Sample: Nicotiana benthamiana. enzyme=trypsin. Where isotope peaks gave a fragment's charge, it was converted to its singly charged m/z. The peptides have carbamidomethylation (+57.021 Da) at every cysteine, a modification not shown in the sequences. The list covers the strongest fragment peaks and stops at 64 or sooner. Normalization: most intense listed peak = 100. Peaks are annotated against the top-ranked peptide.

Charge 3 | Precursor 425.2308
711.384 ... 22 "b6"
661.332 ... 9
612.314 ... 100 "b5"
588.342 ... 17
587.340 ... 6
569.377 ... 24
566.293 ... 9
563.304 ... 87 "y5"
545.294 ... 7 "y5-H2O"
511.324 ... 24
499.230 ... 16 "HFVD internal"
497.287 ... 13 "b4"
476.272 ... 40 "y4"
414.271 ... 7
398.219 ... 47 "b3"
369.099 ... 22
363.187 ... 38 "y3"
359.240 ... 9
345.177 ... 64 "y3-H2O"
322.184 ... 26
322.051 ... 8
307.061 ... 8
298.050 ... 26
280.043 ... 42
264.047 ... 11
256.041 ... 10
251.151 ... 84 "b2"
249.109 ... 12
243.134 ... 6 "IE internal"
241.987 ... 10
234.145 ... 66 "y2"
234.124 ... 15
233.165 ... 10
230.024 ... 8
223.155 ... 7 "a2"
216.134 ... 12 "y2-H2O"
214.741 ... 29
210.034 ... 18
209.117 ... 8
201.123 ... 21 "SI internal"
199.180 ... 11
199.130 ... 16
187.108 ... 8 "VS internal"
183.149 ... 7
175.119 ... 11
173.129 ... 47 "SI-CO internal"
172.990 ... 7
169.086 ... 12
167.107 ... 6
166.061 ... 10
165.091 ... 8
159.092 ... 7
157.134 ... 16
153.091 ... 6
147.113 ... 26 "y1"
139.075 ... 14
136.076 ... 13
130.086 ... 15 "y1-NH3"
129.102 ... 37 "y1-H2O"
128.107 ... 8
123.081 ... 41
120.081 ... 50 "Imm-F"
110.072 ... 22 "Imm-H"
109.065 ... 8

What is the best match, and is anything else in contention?
LHFVDVSIESK
Assignment confidence: almost certain

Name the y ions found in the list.
y1, y2, y3, y4 and y5.

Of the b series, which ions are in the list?
b2, b3, b4, b5 and b6.